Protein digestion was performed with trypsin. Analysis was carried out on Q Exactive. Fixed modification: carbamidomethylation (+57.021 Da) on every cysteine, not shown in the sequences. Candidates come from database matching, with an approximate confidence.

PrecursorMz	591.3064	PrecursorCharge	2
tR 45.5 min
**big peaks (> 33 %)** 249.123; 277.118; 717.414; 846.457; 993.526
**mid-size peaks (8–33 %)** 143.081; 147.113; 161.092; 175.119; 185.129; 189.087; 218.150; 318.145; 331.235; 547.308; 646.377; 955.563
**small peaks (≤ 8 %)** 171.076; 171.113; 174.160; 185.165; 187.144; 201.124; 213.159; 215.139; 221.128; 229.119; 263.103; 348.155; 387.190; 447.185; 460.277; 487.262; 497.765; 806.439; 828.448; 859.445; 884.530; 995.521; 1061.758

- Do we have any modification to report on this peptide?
  Yes, this peptide has deamidation on Q4 and deamidation on Q8.

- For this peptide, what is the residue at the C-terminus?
  Lysine (K)

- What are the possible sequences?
  1) STFQ(+0.98)AVSQ(+0.98)IAK [99%]

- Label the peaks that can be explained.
  147.113 y1, 161.092 a2, 171.076 b2-H2O, 171.113 AV internal, 185.129 IA internal, 189.087 b2, 201.124 y2-NH3, 218.150 y2, 221.128 TF-CO internal, 249.123 TF internal, 277.118 FQ(+0.98) internal, 318.145 b3-H2O, 331.235 y3, 348.155 FQ(+0.98)A internal, 387.190 Q(+0.98)AVS internal, 447.185 b4-H2O, 460.277 y4, 547.308 y5, 646.377 y6, 717.414 y7, 828.448 y8-H2O, 846.457 y8, 993.526 y9

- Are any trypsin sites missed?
  There are none.